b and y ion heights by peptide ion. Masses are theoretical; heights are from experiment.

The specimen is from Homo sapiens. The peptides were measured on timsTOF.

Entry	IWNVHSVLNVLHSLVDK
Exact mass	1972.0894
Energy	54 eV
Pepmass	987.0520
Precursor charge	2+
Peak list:
262.140 <188> y2+
300.171 <1000> b2+
361.208 <134> y3+
414.214 <540> b3+
474.292 <192> y4+
513.282 <527> b4+
561.324 <781> y5+
650.341 <754> b5+
698.383 <897> y6+
737.373 <799> b6+
811.467 <312> y7+
836.441 <263> b7+
910.536 <210> y8+
949.525 <143> b8+
1024.579 <388> y9+
1137.663 <353> y10+
1236.731 <138> y11+
1275.721 <165> b11+
1323.763 <94> y12+
1460.822 <245> y13+

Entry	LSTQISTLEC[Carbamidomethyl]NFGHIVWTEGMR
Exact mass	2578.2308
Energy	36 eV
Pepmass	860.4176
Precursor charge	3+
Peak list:
306.159 <359> y2+
363.181 <660> y3+
430.230 <608> b4+
492.223 <281> y4+
543.314 <444> b5+
564.785 <497> y9++
593.271 <418> y5+
630.346 <248> b6+
666.830 <451> y11++
779.350 <497> y6+
803.866 <301> y13++
844.477 <386> b8+
868.388 <601> y14++
878.419 <438> y7+
924.930 <503> y15++
975.453 <392> y16++
991.503 <320> y8+
1018.969 <542> y17++
1075.511 <1000> y18++
1128.562 <281> y9+
1139.541 <889> y19++
1185.583 <353> y10+
1190.065 <660> y20++

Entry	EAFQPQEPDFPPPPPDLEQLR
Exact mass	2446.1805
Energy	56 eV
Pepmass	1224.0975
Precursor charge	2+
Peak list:
476.214 <812> b4+
573.267 <896> b5+
701.325 <646> b6+
830.368 <198> b7+
1042.448 <94> b9+
1064.573 <500> y9+
1161.626 <125> y10+
1189.516 <1000> b10+
1258.679 <417> y11+
1617.827 <573> y14+